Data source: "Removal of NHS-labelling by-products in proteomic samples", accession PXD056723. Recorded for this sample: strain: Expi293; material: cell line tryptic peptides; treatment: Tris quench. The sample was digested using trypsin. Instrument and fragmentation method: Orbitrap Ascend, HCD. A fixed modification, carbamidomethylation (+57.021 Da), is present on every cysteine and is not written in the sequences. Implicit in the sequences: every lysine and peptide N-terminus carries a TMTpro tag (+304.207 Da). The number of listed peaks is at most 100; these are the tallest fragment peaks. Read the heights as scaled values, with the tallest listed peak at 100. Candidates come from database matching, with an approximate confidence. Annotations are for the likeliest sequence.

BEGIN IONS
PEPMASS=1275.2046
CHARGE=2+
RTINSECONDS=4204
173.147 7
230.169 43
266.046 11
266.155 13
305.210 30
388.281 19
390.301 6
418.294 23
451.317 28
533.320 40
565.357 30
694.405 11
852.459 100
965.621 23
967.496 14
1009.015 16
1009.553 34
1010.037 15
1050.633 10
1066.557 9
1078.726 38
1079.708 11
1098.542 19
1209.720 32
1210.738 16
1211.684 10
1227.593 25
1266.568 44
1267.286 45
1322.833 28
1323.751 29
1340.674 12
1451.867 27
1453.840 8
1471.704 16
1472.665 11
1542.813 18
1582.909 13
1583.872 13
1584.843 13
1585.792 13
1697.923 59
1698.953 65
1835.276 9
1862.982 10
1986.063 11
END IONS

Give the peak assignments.
m/z 852.459: y5
m/z 1697.923: b9
m/z 533.320: b2
m/z 1078.726: b4
m/z 565.357: y2
m/z 305.210: intact tag
m/z 451.317: y1
m/z 1322.833: b6
m/z 1451.867: b7
m/z 1227.593: y8
m/z 965.621: b3
m/z 418.294: b1
m/z 1098.542: y7
m/z 1471.704: y10
m/z 967.496: y6
m/z 1582.909: b8
m/z 1340.674: y9
m/z 694.405: y3
m/z 1066.557: y13(2+)
m/z 390.301: a1

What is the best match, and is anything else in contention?
IDKLMIEMDGTENK, probability 99%

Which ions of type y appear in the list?
y1, y2, y3, y5, y6, y7, y8, y9, y10 and y13.